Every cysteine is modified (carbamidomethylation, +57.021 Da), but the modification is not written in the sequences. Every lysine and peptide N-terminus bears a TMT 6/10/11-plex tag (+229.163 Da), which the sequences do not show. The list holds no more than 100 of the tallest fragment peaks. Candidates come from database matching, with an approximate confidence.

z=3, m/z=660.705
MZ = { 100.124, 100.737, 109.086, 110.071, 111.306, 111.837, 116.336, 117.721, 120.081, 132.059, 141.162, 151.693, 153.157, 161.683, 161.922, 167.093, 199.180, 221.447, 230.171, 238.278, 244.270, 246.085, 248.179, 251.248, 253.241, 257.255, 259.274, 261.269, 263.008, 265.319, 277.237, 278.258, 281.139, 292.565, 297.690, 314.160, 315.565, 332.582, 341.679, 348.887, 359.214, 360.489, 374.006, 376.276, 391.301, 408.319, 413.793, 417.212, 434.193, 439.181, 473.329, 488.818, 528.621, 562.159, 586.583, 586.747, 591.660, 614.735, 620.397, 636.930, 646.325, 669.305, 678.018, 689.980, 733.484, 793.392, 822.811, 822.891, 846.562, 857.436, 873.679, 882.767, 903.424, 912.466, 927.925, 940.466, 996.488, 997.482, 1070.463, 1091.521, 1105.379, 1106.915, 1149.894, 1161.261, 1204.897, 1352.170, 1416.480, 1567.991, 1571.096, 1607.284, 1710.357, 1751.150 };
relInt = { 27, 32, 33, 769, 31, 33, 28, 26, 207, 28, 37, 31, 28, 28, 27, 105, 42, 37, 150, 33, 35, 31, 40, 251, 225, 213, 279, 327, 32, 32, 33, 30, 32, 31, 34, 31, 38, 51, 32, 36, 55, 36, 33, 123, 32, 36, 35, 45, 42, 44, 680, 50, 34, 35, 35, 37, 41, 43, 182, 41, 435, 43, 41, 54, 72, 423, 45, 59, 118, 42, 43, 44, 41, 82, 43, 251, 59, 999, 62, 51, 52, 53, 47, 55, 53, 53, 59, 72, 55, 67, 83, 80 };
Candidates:
  EATDFFGHLLFPK - 0.99
Mods: only the fixed ones; Formula: C90[13C]8H144N18[15N]2O23; Calculated monoisotopic mass: 1979.0922 Da; Bond coverage: 10 of 12; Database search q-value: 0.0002; Protein: Alpha-aminoadipic semialdehyde synthase (MGAL_10B066586, A0A8B6BGG4); Order taken from the database: A2-D4
Fragment assignments:
mz,ion
376.276,y1
473.329,y2
620.397,y3
733.484,y4
846.562,y5
359.214,b1
646.325,b4
793.392,b5
940.466,b6
997.482,b7
912.466,a6
110.071,H immonium
120.081,F immonium
230.171,cleaved tag

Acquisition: The sample analysed here came from Mytilus galloprovincialis. The sample: run type: fraction series; material: gills; mixed conditions: control, solvent control (acetone) and TDCPP 10 µg/L at 7 and 28 days; extract: high pH reversed-phase peptide fraction; fraction: fraction 7. The protease here was trypsin. The measurements were made on LTQ Orbitrap Elite.